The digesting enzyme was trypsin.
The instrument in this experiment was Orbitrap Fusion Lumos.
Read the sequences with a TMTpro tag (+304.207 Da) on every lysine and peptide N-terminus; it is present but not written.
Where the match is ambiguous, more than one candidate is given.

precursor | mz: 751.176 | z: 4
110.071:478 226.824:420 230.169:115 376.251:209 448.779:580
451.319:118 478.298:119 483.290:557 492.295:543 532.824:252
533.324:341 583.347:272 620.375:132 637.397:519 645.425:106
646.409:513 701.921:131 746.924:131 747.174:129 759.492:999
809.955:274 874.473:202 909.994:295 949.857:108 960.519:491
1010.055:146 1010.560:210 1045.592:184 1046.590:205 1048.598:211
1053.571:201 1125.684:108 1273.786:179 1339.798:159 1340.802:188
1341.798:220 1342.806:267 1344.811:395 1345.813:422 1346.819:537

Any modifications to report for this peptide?
No modifications to list.

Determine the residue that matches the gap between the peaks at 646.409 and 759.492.
The observed gap, 113.083, agrees with the residue mass of leucine or isoleucine (L/I), 113.084.

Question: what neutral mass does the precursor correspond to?
(m/z − 1.00728) × 4 = 3000.675 Da.

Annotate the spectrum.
{"1273.786": "y9", "637.397": "y9^2", "701.921": "y10^2 +E", "809.955": "y12^2 +SE", "874.473": "y13^2 +E", "909.994": "y14^2 +A", "960.519": "y15^2 +T", "1010.055": "y16^2 +V", "1053.571": "y17^2 +S", "533.324": "b2 +LD", "646.409": "b3 +L", "759.492": "b4 +L", "448.779": "b5^2 +H", "492.295": "b6^2 +S", "483.290": "b6-H2O^2", "532.824": "b7-H2O^2", "583.347": "b8-H2O^2", "746.924": "precursor-NH3^4", "110.071": "immonium H", "747.174": "precursor-NH3^4 13C", "1010.560": "y16^2 13C"}

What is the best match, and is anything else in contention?
1. LDLLHSVTAESEEPLSAGQIKR - very strong

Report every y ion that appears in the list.
y9, y10, y12, y13, y14, y15, y16 and y17.